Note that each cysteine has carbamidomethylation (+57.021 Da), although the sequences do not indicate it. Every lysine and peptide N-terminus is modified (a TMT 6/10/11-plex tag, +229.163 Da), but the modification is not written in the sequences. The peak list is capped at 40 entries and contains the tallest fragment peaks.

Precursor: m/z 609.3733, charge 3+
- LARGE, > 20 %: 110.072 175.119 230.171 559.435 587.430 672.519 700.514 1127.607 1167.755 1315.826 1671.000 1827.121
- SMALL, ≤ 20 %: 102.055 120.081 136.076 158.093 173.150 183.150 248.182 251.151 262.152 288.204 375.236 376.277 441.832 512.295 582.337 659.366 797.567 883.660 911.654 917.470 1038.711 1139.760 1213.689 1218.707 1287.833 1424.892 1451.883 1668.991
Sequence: KLPIQEFHLSR (prob. 99%)
Calculated mass: 1825.0980 Da
Protein match: Flap endonuclease 1 (FEN1, P39748)
Location: 201-211
Organism: Homo sapiens
Precursor neutral mass: 1825.098 Da
Residues the ladder does not order: I4-Q5
Fragment matches:
- y1, 175.12
- y2, 262.15
- y3, 375.24
- y4, 512.30
- y5, 659.37
- b1, 587.43
- b2, 700.51
- b3, 797.57
- b5, 1038.71
- b6, 1167.76
- b8, 1451.88
- y1-NH3, 158.09
- a1, 559.44
- a2, 672.52
- a6, 1139.76
- internal-HL, 251.15
- immonium E, 102.06
- immonium H, 110.07
- immonium F, 120.08
- cleaved tag, 230.17

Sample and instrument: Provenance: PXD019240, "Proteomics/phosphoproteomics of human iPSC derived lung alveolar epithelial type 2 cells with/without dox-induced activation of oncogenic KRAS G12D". Sample from Homo sapiens. Conditions of this sample: strain: iPSC line with NKX2-1 GFP and SFTPC tdTomato reporters; material: iPSC-derived alveolar epithelial type 2 cells; genotype: doxycycline-inducible KRAS G12D in AAVS1; extract: whole proteome; tmt mix: doxycycline vs vehicle. Peptides were produced with trypsin as the protease. The data come from Q Exactive HF-X. Where isotope peaks gave a fragment's charge, it was converted to its singly charged m/z.